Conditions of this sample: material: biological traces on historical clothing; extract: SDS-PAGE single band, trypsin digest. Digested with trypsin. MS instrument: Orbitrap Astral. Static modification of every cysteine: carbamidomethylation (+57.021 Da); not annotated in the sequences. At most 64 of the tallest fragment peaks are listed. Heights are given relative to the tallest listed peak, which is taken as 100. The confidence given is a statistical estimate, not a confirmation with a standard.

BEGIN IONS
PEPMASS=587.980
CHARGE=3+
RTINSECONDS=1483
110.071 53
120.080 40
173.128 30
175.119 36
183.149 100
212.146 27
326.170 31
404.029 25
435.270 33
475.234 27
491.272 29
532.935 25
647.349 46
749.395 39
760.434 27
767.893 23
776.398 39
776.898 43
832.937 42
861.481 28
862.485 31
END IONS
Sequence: PIDVTTHHTLPDFIR - almost certain
Mods: none | Formula: C80H124N22O23 | Theoretical neutral mass: 1760.9210 Da | Cleavages seen: 8 of 14 | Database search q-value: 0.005 | Residues the ladder does not order: V4-H8, P11-D12, F13-I14
Labelled peaks: 183.149 (a2) | 110.071 (imm. H) | 647.349 (y5) | 776.898 (y13^2 isotope) | 832.937 (y14^2) | 120.080 (imm. F) | 776.398 (y13^2) | 175.119 (y1) | 435.270 (y3) | 326.170 (b3) | 861.481 (y7) | 760.434 (y6)